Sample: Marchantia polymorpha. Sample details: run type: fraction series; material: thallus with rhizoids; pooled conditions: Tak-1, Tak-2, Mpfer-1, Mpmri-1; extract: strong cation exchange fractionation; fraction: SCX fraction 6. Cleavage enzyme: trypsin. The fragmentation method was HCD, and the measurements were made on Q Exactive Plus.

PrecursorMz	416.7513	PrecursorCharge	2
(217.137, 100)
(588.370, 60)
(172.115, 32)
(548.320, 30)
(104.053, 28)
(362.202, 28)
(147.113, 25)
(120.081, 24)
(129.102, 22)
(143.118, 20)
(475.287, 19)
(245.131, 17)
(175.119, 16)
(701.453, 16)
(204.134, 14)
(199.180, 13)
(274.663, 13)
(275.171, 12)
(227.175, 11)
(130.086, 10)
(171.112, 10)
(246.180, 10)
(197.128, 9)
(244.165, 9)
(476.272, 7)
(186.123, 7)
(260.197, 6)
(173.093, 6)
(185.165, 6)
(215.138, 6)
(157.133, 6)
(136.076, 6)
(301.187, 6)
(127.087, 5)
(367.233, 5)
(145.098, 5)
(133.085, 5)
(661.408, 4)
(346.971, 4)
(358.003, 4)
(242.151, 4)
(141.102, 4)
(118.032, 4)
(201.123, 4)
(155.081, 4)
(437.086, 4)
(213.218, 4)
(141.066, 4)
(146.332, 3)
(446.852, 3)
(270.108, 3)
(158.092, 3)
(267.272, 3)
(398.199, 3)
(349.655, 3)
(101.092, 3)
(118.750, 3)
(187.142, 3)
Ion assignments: {"a2": 217.14, "y6": 588.37, "imm. M": 104.05, "y4": 362.20, "y1": 147.11, "y1-H2O": 129.10, "y5": 475.29, "b2": 245.13, "y7": 701.45, "y2": 204.13, "internal IL-CO": 199.18, "y3": 275.17, "internal IL": 227.18, "y1-NH3": 130.09, "y2-H2O": 186.12, "y4-NH3(2+)": 173.09, "internal LS": 201.12}
Proposed peptide: MILLSAGK
Assignment confidence: confident
Mods: none
Monoisotopic mass: 831.4888 Da
Bond coverage: 7 of 7
Precursor neutral mass: 831.488 Da